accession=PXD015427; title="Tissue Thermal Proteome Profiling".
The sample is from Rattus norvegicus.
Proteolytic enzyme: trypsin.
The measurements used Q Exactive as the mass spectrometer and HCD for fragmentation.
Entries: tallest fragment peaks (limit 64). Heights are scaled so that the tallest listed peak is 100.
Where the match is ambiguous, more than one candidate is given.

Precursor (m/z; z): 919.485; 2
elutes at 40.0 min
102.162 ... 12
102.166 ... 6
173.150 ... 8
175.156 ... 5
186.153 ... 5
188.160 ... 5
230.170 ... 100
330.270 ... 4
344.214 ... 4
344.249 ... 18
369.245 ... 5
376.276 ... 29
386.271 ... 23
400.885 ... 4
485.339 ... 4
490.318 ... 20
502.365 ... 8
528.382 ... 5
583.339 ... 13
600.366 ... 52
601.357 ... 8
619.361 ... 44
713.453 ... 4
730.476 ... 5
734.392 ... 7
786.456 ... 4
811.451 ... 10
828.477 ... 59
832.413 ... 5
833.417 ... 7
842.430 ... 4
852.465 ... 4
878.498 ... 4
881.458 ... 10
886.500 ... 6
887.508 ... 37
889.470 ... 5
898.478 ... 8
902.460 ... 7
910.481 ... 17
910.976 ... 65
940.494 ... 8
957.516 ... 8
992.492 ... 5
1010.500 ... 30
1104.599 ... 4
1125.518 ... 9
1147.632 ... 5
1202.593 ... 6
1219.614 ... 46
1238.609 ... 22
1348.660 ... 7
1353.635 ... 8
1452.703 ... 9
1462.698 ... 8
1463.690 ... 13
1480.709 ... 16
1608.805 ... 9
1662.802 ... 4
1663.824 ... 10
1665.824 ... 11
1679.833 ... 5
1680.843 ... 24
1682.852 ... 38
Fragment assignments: y1 at 376.276, y2 at 490.318, y3 at 619.361, y4 at 734.392, y5 at 881.458, y6 at 1010.500, y7 at 1125.518, y8 at 1238.609, y9 at 1353.635, y10 at 1452.703, b1 at 386.271, b2 at 485.339, b3 at 600.366, b4 at 713.453, b5 at 828.477, b6 at 957.516, b8 at 1219.614, b9 at 1348.660, b10 at 1462.698, y6-H2O at 992.492, b3-NH3 at 583.339, b5-NH3 at 811.451, b6-NH3 at 940.494, b8-NH3 at 1202.593, p-H2O^2 at 910.481, p-NH3^2 at 910.976, cleaved tag at 230.170, b10+i at 1463.690
First choice: [+229.1629]-RVDIDEFDENK[+229.1629]
Probability: 99%
Modified residues: a TMT 6/10/11-plex tag on the N-terminus and a TMT 6/10/11-plex tag on K11
Elemental formula: C74[13C]8H130N18[15N]2O27
Calculated monoisotopic mass: 1836.9623 Da
Share of listed intensity explained: 67%
Source protein: Actin-related protein 2/3 complex subunit 5-like protein (Arpc5l, A1L108)
Location: 12-22
Observed mass: 1836.955 Da
Order taken from the database: none